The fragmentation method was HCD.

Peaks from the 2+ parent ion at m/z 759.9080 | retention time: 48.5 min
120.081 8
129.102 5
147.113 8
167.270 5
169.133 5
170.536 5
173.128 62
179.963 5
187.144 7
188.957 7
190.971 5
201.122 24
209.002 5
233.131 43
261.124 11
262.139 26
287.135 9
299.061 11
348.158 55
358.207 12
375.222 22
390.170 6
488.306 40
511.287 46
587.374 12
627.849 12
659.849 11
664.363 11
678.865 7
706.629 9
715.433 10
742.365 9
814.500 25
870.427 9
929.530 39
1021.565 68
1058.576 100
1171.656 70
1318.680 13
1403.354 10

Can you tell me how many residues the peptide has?
A total of 13 residues.

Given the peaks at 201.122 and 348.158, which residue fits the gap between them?
The interval measures 147.036 and matches methionine (M) with oxidation, residue mass 147.035.

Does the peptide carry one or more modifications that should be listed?
Yep: oxidation on M3.

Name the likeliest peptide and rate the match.
SIM[+15.9949]IEDVQVLLDK
Confidence in the match: very high

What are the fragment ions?
129.102: y1-H2O+
147.113: y1+
173.128: a2+
201.122: b2+
233.131: int(IM[+15.9949]-CO)
261.124: int(IM[+15.9949])
262.139: y2+
348.158: b3+
375.222: y3+
390.170: int(M[+15.9949]IE)
488.306: y4+
587.374: y5+
627.849: y11-CH4SO++
659.849: y11++
715.433: y6+
814.500: y7+
929.530: y8+
1058.576: y9+
1171.656: y10+
1318.680: y11+

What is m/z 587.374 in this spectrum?
The ion y5+ accounts for m/z 587.374: the last 5 residues (VLLDK), charge 1+.